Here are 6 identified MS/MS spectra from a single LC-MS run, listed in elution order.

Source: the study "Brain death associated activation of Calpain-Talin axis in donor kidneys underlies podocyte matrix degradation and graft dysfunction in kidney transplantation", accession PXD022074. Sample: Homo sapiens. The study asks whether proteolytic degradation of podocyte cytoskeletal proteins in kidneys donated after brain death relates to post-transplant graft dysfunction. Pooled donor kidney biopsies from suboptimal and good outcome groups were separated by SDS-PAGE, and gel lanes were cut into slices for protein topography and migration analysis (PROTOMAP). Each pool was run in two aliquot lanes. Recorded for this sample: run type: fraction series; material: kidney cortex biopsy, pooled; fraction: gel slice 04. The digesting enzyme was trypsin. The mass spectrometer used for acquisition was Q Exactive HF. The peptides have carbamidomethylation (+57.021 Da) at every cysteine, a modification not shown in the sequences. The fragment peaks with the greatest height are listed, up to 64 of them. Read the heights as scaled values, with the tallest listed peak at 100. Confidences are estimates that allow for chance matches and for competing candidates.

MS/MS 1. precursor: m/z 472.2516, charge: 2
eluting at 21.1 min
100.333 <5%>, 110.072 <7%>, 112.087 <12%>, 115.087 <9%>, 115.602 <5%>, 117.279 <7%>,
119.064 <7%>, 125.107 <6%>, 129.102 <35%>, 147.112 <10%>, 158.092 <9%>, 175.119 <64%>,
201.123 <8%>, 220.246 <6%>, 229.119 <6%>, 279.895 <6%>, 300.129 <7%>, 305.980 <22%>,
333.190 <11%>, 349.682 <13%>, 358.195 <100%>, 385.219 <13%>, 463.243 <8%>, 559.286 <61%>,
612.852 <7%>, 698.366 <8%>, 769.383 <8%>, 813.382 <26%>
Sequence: IDRPEASR
Confidence: 95%
Explained peaks: 112.087 (imm. R-NH3), 158.092 (y1-NH3), 175.119 (y1), 201.123 (a2), 229.119 (b2), 333.190 (y3), 349.682 (y6-NH3^2), 358.195 (y6^2), 385.219 (b3), 463.243 (prec-H2O^2), 559.286 (y5), 698.366 (y6-NH3), 769.383 (b7), 813.382 (y7-NH3)

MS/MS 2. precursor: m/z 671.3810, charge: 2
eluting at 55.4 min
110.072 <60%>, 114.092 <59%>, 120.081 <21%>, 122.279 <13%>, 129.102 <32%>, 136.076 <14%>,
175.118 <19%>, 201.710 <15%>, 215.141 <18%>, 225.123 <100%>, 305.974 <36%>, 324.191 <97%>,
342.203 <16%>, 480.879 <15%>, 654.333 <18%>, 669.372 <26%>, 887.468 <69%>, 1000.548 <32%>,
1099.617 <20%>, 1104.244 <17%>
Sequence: LEVNEAELLRR
Confidence: 90%
Explained peaks: 175.118 (y1), 215.141 (a2), 225.123 (b2-H2O), 324.191 (b3-H2O), 342.203 (b3), 1000.548 (y8), 1099.617 (y9)

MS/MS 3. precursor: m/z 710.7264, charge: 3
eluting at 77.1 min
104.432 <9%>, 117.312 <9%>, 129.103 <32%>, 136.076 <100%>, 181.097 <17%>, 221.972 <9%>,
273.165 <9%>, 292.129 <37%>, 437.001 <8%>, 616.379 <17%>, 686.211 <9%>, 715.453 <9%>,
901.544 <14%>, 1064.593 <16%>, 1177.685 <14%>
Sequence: YQYAELGKLYSVVSQLIR
Confidence: 90%
Explained peaks: 136.076 (imm. Y), 292.129 (b2), 616.379 (y5), 715.453 (y6), 901.544 (y8), 1064.593 (y9), 1177.685 (y10)

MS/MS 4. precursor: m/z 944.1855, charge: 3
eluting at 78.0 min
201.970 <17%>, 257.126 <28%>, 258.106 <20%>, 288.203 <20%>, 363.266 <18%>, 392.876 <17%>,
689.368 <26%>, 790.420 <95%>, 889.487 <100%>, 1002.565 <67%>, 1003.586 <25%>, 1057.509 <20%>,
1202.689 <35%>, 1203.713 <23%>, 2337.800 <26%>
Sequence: QQSVSTKDSLIAGEALSLLVTCLQLR
Confidence: 90%
Explained peaks: 257.126 (b2), 258.106 (internal AGE), 288.203 (y2), 689.368 (y5), 790.420 (y6), 889.487 (y7), 1002.565 (y8), 1057.509 (b10-NH3), 1202.689 (y10)

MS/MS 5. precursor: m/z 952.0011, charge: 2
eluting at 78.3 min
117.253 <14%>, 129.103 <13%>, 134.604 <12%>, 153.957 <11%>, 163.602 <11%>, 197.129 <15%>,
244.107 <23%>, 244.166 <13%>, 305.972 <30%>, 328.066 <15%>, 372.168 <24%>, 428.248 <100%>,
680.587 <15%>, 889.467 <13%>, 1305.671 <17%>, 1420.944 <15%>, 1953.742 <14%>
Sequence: GWQLLWLCTGLFPPSK
Confidence: 90%
Explained peaks: 129.103 (y1-H2O), 244.107 (b2), 372.168 (b3), 428.248 (y4), 1305.671 (y11)

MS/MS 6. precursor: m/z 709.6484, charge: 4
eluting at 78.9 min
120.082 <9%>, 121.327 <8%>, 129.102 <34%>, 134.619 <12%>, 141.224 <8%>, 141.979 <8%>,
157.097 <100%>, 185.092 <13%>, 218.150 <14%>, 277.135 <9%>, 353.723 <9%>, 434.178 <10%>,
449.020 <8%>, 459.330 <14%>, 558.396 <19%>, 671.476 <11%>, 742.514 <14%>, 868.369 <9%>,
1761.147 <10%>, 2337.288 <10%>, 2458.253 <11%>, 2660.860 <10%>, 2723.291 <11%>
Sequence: SPPDSPTDALMQLAKAVASAAAALVLKAK
Confidence: 90%
Explained peaks: 129.102 (y1-H2O), 157.097 (a2), 185.092 (b2), 218.150 (y2), 459.330 (y4), 558.396 (y5), 671.476 (y6), 742.514 (y7), 868.369 (b9)